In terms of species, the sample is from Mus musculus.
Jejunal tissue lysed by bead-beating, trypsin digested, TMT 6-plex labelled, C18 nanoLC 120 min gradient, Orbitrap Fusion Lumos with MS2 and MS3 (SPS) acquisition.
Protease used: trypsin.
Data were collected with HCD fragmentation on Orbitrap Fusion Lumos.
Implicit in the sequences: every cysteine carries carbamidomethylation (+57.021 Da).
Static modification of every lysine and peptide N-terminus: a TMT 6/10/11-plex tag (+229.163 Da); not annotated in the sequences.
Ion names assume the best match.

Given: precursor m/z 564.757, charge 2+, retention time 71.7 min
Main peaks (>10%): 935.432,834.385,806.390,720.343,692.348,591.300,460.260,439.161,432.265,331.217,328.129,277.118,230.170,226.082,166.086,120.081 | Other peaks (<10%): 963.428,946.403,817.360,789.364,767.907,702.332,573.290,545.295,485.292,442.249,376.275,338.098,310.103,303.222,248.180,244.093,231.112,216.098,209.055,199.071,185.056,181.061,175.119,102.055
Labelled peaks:
166.086	y1
331.217	b1
460.260	b2
591.300	b3
720.343	b4
834.385	b5
963.428	b6
277.118	y2-H2O
442.249	b2-H2O
573.290	b3-H2O
702.332	b4-H2O
817.360	b5-NH3
946.403	b6-NH3
303.222	a1
432.265	a2
692.348	a4
806.390	a5
935.432	a6
216.098	int. EN-CO
226.082	int. EN-H2O
244.093	int. EN
102.055	imm. E
120.081	imm. F
230.170	whole tag
Best match: TEMENEF
Confidence: very strong, 99%
Lower-ranked matches: none
Chemical formula: C45[13C]4H74N9[15N]O18S; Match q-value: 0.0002; Protein match: Keratin, type II cytoskeletal 8 (Krt8, P11679); Protein positions: 193-199; Precursor neutral mass: 1127.499 Da; Termini: one end was not made by the enzyme